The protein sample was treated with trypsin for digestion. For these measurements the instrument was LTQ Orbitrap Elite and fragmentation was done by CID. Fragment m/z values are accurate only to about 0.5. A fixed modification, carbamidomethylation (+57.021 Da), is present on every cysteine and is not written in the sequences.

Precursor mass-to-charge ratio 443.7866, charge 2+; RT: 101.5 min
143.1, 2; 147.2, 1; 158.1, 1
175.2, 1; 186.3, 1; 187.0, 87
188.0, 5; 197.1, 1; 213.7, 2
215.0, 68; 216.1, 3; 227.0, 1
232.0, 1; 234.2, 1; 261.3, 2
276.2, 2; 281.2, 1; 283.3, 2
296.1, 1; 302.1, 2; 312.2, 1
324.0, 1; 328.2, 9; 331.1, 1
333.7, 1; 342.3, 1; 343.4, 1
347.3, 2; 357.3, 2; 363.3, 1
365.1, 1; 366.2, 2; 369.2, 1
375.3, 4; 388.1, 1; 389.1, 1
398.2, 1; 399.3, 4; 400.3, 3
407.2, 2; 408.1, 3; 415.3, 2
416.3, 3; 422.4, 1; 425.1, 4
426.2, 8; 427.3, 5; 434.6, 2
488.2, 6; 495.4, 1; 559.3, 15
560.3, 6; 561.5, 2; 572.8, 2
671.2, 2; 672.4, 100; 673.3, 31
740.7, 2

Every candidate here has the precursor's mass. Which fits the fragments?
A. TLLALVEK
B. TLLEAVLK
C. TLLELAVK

Answer: A (TLLALVEK). The b and y ions that match come to 10 for A, 7 for B and 7 for C.

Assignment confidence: high
Peak annotations: 672.4: y6 | 187.0: a2 | 215.0: b2 | 673.3: y6 isotope | 559.3: y5 | 328.2: b3 | 488.2: y4 | 560.3: y5 isotope | 375.3: y3 | 399.3: b4